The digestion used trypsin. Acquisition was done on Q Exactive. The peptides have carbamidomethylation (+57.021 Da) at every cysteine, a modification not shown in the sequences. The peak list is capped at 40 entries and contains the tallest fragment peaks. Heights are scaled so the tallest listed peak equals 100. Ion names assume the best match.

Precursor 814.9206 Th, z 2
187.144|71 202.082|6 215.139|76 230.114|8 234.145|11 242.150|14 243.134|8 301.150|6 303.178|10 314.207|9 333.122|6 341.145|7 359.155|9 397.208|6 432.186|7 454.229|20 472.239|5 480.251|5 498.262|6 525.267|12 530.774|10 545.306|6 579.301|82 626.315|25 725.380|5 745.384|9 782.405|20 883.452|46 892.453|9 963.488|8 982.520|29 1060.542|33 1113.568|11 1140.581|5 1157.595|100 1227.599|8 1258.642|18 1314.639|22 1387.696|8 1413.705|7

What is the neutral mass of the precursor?
The calculation (m/z − 1.00728) × 2 returns 1627.827 Da.

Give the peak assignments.
y2 303.18, y4 545.31, y6 745.38, y7 892.45, y8 963.49, y9 1060.54, y9^2+ 530.77, y10 1157.60, y10^2+ 579.30, y11 1258.64, y12 1387.70, b3 242.15, b5 472.24, b5-H2O 454.23, int IE 243.13

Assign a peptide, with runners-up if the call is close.
GAIETPPAFAEIEQR
Conf.: 99%
Close rivals: none
Likely interfering peptide: TLVSNMVTGVTAGYSK [z=2] - b2 215.14, y2 234.15, b3 314.21, y3 397.21, y5 525.27, y6 626.32, y7 725.38, y8 782.41, y9 883.45, y10 982.52, y11 1113.57, y12 1227.60, y13 1314.64, y14 1413.71